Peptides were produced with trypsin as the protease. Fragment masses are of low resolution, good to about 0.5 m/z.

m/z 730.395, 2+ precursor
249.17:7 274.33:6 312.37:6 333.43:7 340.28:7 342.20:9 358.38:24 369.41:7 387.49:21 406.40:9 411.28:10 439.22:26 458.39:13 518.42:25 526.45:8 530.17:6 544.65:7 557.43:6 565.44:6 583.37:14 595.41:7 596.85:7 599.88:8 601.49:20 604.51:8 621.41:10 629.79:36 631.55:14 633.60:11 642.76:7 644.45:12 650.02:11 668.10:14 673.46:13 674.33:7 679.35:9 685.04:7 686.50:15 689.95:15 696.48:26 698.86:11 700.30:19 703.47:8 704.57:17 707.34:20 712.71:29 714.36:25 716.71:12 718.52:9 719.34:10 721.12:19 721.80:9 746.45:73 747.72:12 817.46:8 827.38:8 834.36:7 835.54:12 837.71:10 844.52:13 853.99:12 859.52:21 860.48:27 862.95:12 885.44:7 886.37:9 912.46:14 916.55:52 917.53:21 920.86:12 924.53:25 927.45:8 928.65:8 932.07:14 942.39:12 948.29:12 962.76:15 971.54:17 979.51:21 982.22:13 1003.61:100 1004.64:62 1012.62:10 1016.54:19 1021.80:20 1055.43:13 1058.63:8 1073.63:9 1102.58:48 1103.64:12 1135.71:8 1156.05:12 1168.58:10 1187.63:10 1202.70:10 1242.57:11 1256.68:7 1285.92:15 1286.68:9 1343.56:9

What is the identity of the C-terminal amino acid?
The residue is arginine (R).

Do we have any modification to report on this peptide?
The answer is no.

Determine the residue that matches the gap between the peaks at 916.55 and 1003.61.
A residue mass of 87.03, that of serine (S), matches the observed gap of 87.06.

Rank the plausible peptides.
1. EEVVSGLDLMIVR (confidence 0.99)

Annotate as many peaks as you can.
1003.61 y9, 746.45 y6, 1004.64 y9 isotope, 916.55 y8, 1102.58 y10, 439.22 b4-18, 696.48 b7-18, 518.42 y4, 714.36 b7, 924.53 b9-18, 358.38 b3, 859.52 y7, 917.53 y8 isotope, 387.49 y3, 601.49 y11^2 or b6, 583.37 b6-18, 631.55 y5, 942.39 b9, 1103.64 y10 isotope, 1168.58 b11-18, 1073.63 b10, 340.28 b3-18, 369.41 y3-18, 274.33 y2

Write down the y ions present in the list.
y2, y3, y4, y5, y6, y7, y8, y9 and y10.

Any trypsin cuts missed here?
Zero.